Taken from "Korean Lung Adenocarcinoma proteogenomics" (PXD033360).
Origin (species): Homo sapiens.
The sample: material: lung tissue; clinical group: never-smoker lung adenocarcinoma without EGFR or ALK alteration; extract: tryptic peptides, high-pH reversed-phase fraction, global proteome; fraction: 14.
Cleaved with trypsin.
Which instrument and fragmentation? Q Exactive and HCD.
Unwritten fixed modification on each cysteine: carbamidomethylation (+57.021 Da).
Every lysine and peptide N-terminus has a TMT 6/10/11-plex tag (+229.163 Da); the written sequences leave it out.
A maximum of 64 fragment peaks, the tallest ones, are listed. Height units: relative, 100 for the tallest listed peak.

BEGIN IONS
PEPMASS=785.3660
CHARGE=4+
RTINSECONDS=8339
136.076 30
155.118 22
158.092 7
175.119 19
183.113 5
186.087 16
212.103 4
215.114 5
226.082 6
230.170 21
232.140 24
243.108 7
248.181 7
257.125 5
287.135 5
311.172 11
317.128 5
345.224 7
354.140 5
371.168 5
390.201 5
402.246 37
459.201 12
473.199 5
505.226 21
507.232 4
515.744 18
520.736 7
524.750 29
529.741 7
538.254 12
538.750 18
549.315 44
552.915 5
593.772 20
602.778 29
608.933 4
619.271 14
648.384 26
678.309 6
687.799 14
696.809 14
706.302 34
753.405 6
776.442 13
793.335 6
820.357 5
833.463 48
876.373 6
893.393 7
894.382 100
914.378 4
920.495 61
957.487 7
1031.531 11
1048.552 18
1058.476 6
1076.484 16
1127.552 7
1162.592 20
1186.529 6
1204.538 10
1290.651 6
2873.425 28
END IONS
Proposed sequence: CDNSSM[Oxidation]SLQMGYTQGANQSGQVFGLGR
Estimated confidence: 0.65
Close rivals: CDNSSMSLQM[Oxidation]GYTQGANQSGQVFGLGR 0.25
Protein's organism: Homo sapiens | Measured neutral mass: 3137.435 Da
Marked peaks, assuming the first:
m/z 175.12: y1
m/z 232.14: y2
m/z 345.22: y3
m/z 402.25: y4
m/z 549.32: y5
m/z 648.38: y6
m/z 776.44: y7
m/z 833.46: y8
m/z 920.50: y9
m/z 1048.55: y10
m/z 1162.59: y11
m/z 1290.65: y13
m/z 390.20: b1
m/z 505.23: b2
m/z 619.27: b3
m/z 706.30: b4
m/z 793.34: b5
m/z 158.09: y1-NH3
m/z 215.11: y2-NH3
m/z 1031.53: y10-NH3
m/z 876.37: b6-CH4SO
m/z 1076.48: b8-CH4SO
m/z 678.31: a4
m/z 186.09: int(QG)
m/z 243.11: int(NQ)
m/z 257.13: int(QGA)
m/z 287.14: int(TQG)
m/z 317.13: int(QMG)
m/z 371.17: int(QGAN)
m/z 136.08: imm(Y)
m/z 230.17: cleaved tag